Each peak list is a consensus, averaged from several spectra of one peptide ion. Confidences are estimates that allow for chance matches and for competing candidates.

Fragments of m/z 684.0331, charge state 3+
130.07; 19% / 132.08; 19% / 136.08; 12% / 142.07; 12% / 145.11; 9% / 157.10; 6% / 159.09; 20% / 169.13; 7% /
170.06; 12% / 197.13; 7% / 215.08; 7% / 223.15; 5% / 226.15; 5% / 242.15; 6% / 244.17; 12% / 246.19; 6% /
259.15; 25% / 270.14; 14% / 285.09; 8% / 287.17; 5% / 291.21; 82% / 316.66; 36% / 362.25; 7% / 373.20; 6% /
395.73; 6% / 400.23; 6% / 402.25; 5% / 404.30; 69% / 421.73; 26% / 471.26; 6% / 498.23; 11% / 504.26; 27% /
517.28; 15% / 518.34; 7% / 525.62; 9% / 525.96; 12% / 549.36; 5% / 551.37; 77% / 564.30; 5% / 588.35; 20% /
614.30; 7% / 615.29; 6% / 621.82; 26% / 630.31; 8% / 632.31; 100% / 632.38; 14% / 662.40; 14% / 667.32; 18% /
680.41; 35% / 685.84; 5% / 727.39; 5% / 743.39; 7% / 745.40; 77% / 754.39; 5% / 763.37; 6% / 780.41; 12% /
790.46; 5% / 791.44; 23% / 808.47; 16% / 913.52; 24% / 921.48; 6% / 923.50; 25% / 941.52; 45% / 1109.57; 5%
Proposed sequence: (+144.10)-RTDDIPVWDQEFLK(+144.10)
Chance of being right: 0.99
Elemental formula: C88[13C]6H144N22[15N]2O27
Theoretical neutral mass: 2049.0775 Da
Matched intensity: 72%
What each peak is: 145.11 [tag ion], 159.09 [Imm-W], 169.13 [internal PV-CO], 197.13 [internal PV], 259.15 [b3 2+], 291.21 [y1], 316.66 [b4 2+], 373.20 [b5 2+], 395.73 [y5-H2O 2+], 404.30 [y2], 421.73 [b6 2+], 471.26 [b7 2+], 498.23 [internal PVWD], 517.28 [b3], 551.37 [y3], 564.30 [b8 2+], 614.30 [b4-H2O], 615.29 [b4-NH3], 621.82 [b9 2+], 632.31 [b4], 662.40 [y4-H2O], 680.41 [y4], 685.84 [b10 2+], 727.39 [b5-H2O], 745.40 [b5], 790.46 [y5-H2O], 791.44 [y5-NH3], 808.47 [y5], 913.52 [a7], 923.50 [y6], 941.52 [b7], 1109.57 [y7]

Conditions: Sampled organism(s): Plasmodium falciparum. Frag. method: HCD.